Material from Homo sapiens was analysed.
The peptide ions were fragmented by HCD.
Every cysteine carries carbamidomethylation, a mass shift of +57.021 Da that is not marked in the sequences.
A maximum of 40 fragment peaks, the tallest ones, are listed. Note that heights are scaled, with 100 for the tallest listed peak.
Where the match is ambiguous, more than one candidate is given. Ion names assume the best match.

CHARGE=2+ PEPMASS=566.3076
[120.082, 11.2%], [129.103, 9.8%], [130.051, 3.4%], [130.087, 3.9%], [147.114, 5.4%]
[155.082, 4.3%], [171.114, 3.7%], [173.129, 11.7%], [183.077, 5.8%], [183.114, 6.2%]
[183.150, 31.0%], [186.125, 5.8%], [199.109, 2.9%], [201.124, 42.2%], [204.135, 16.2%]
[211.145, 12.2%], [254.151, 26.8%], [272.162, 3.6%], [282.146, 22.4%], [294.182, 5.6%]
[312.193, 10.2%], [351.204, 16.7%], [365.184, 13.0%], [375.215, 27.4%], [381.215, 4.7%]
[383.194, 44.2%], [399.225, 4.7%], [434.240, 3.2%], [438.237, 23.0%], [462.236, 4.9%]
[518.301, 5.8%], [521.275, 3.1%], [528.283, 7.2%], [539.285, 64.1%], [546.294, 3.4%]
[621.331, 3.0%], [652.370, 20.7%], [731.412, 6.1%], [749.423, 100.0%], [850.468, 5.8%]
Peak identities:
120.082	immonium F
129.103	y1-H2O
130.087	y1-NH3
147.114	y1
155.082	a2
171.114	internal-AV
173.129	internal-VT-CO
183.077	b2
183.114	internal-VT-H2O
183.150	internal-PI-CO
186.125	y2-H2O
199.109	internal-TP
201.124	internal-VT
204.135	y2
211.145	internal-PI
254.151	a3
272.162	internal-AVT
282.146	b3
294.182	internal-TPI-H2O
312.193	internal-TPI
351.204	y3
365.184	b4-H2O
375.215	y7^2+
383.194	b4
399.225	internal-PITS
438.237	y4
462.236	b5-H2O
521.275	y5-H2O
539.285	y5
546.294	internal-PITSF
652.370	y6
731.412	y7-H2O
749.423	y7
850.468	y8
Top candidate: [Gln->pyro-Glu]-QAVTPITSFGK
ID confidence: confident
Modified residues: cyclisation to pyroglutamate on the N-terminus
Error: +3.1 ppm
Explained intensity: 95%
Backbone bonds with an ion: 9 of 10
Organism: Homo sapiens
Neutral mass: 1130.601 Da
Order not shown by the fragments: Q1-A2